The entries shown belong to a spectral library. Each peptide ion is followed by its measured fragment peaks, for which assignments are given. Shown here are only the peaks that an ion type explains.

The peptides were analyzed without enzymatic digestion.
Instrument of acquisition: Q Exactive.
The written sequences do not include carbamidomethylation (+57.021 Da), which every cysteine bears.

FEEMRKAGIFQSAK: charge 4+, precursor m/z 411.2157
147.11	84	y1
200.14	44	y2-H2O
218.15	34	y2
249.12	94	a2
277.12	31	b2
287.17	10	y3-H2O
305.18	100	y3
415.23	46	y4-H2O
433.24	48	y4
580.31	45	y5
750.41	14	y7
Conf.: confident, 99%

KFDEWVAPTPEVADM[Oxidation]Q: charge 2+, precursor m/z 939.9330
147.08	16	y1
159.09	8	imm W
230.11	13	y2-CH4SO
276.10	8	y2-H2O
294.11	70	y2
326.17	41	int PEV
334.11	15	int ADM[Oxidation]
345.14	13	y3-CH4SO
397.21	12	int PEVA
409.14	18	y3
416.18	13	y4-CH4SO
431.16	32	int DEW
480.18	19	y4
512.24	36	int PEVAD
530.22	12	int DEWV
579.24	14	y5
741.34	34	y7-CH4SO
848.43	13	a7
876.42	100	b7
1003.44	51	y9
1010.48	31	y10-CH4SO
1056.52	13	b9-H2O
1074.48	38	y10
1399.69	16	b12
1470.73	19	b13
Conf.: confident, 99%